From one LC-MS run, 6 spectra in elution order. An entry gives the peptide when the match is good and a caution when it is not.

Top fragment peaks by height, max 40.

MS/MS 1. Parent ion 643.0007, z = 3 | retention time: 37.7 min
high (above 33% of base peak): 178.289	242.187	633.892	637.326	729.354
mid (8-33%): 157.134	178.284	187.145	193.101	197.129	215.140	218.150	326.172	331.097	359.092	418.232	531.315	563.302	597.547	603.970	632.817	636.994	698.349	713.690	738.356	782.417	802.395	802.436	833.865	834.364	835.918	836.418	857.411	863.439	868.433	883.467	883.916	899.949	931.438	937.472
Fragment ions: -
Assignment: no peptide assigned

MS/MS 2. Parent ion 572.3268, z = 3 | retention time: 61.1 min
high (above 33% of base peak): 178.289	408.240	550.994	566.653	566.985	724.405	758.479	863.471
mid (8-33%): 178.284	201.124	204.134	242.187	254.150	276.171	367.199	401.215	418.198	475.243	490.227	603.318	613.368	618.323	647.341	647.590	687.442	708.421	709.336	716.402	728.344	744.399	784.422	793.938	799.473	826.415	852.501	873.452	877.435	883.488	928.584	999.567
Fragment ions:
* 204.13 = y2 +GK
* 367.20 = y3 +Y
* 724.41 = y6 +PFI
* 852.50 = y7 +K
* 999.57 = y8 +F
* 793.94 = y13++
* 603.32 = b5
* 716.40 = b6 +L
* 863.47 = b7 +F
* 799.47 = b7-CH4SO
* 550.99 = parent-CH4SO+++
* 566.65 = parent-NH3+++
* 566.99 = parent-NH3+++ 13C
Assignment: KM[+15.9949]ALE[+14.0157]LFKPFIYGK
ID confidence: 0.85
Not ruled out: n/a
Cleavages seen: 7 of 13 | Protein: DNA-directed RNA polymerase subunit beta' (rpoC, P0A8T8) | Position in protein: 371-384 | Stretches of unproven order: M2-E5, P9-I11, G13-K14

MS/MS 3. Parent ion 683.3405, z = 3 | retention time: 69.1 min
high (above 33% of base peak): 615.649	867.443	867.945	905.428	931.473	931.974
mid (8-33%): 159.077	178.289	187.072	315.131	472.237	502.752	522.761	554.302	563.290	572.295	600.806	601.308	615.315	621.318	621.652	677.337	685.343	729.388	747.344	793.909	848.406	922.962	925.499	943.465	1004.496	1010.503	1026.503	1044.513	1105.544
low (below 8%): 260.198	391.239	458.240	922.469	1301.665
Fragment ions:
* 260.20 = y2 +LK
* 391.24 = y3 +M
* 554.30 = y4 +Y
* 685.34 = y5 +M
* 848.41 = y6 +Y
* 905.43 = y7 +G
* 1004.50 = y8 +V
* 502.75 = y8++
* 1105.54 = y9 +T
* 1301.67 = y11 +PV
* 729.39 = y12++ +R
* 793.91 = y13++ +E
* 867.44 = y14++ +F
* 931.47 = y15++ +Q
* 621.32 = y15+++
* 187.07 = b2 +GE
* 315.13 = b3 +Q
* 747.34 = b6 +FER
* 943.47 = b8 +PV
* 472.24 = b8++
* 1044.51 = b9 +T
* 522.76 = b9++
* 572.30 = b10++ +V
* 600.81 = b11++ +G
* 922.47 = y15-H2O++
* 922.96 = y15-NH3++
* 1026.50 = b9-H2O
* 563.29 = b10-H2O++
* 159.08 = a2
* 677.34 = parent-H2O+++
* 601.31 = b11++ 13C
* 621.65 = y15+++ 13C
* 867.95 = y14++ 13C
* 931.97 = y15++ 13C
Assignment: GEQFERPVTVGYMYMLK
ID confidence: 0.99
Not ruled out: n/a
Cleavages seen: 13 of 16 | Protein: DNA-directed RNA polymerase subunit beta (rpoB, P0A8V4) | Position in protein: 1218-1234 | Termini: one end was not made by the enzyme | Stretches of unproven order: G1-E2, P7-V8, L16-K17

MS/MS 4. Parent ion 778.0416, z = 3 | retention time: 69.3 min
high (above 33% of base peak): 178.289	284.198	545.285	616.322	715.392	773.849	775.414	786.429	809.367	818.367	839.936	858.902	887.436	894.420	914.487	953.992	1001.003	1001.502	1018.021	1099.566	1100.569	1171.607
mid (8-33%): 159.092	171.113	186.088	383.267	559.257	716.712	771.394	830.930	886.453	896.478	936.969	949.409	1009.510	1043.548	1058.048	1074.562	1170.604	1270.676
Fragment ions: -
Assignment: no reliable match

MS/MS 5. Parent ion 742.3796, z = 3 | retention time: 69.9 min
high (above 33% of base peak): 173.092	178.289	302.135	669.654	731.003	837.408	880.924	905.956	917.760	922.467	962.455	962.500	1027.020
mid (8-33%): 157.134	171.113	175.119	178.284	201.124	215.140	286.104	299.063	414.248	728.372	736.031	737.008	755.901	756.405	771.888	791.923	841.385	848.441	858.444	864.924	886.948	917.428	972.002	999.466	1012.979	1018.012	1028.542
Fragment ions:
* 175.12 = y1 +R
* 414.25 = y4 +AAP
* 755.90 = y14++
* 848.44 = y16++ +NA
* 905.96 = y17++ +D
* 962.50 = y18++ +L
* 1027.02 = y19++ +E
* 173.09 = b2 +TA
* 302.14 = b3 +E
* 1018.01 = y19-H2O++
* 756.41 = y14++ 13C
Assignment: TAELDNAGLAHGTVQWFAAPR
ID confidence: 0.90
Not ruled out: n/a
Cleavages seen: 7 of 20 | Protein: Glycine--tRNA ligase beta subunit (glyS, P67031) | Position in protein: 32-52 | Termini: one end was not made by the enzyme | Stretches of unproven order: T1-A2, N6-A7, G8-F17, A18-P20

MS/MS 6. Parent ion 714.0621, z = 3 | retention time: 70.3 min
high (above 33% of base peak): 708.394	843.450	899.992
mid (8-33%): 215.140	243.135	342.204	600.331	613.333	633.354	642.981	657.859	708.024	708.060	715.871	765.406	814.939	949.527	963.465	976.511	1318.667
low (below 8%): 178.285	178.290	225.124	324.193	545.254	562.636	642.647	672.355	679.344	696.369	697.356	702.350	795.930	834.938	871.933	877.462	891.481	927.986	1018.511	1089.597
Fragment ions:
* 672.36 = y10++
* 715.87 = y11++ +S
* 765.41 = y12++ +V
* 814.94 = y13++ +V
* 843.45 = y14++ +G
* 899.99 = y15++ +L
* 600.33 = y15+++
* 949.53 = y16++ +V
* 633.35 = y16+++
* 243.14 = b2 +EL
* 342.20 = b3 +V
* 834.94 = y14-NH3++
* 891.48 = y15-NH3++
* 225.12 = b2-H2O
* 324.19 = b3-H2O
* 215.14 = a2
* 708.06 = parent-H2O+++
* 708.39 = parent-NH3+++
Assignment: ELVLGVVSHNFRPE[+14.0157]FINR
ID confidence: 0.25
Not ruled out: ELVLGVVSHNFR[+14.0157]PEFINR, probability 0.10
Too few site-determining ions to place the modification firmly.

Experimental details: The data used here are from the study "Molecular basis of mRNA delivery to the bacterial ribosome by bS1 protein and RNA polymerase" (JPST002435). The biological material was derived from Escherichia coli. Experimental condition: fraction: peptide SEC fraction 9. Proteins were subjected to digestion with trypsin. Fragment spectra were generated by HCD and measured on Orbitrap Fusion Lumos.